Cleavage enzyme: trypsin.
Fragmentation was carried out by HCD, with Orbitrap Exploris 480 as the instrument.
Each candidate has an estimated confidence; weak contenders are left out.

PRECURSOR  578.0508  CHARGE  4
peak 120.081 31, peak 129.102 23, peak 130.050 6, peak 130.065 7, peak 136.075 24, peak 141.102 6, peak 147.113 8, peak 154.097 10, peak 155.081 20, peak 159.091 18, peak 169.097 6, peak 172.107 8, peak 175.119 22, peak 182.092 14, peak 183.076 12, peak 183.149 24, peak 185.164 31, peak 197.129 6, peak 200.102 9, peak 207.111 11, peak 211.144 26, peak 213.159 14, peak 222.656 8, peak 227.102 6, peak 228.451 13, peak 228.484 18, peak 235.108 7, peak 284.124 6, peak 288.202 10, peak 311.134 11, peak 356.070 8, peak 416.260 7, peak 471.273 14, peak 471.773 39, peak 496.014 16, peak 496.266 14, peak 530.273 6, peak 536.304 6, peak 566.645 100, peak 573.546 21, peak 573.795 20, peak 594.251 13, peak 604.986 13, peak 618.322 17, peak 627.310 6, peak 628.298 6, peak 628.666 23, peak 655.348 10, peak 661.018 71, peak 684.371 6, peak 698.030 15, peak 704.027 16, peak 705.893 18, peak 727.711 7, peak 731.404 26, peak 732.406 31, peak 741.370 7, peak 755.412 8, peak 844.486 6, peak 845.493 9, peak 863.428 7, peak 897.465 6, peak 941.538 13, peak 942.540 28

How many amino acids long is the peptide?
Its length is 19 residues.

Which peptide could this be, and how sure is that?
* QAEPADMRPEIWIAQELRR [0.99]

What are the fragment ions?
141.102 internal PA-CO
159.091 imm. W
169.097 internal PA
172.107 a2
175.119 y1
182.092 b2-H2O
183.076 b2-NH3
200.102 b2
222.656 y3^2
227.102 internal EP
284.124 internal PAD
311.134 b3-H2O
496.014 y16^4
496.266 y16^4+i
536.304 y8^2
566.645 y13^3
573.546 precursor-H2O^4
573.795 precursor-NH3^4
594.251 b6-H2O
604.986 y14^3
628.666 y15^3
661.018 y16^3
684.371 y5-NH3
704.027 y17^3
705.893 y11^2
727.711 y18^3
755.412 y6-NH3
Looks chimeric with: VIPLISDAGLR, charge 2, m/z 577.35; its peaks: b2 213.159, y2 288.202, y4 416.260, y6 618.322, y7 731.404, y8 844.486, y9 941.538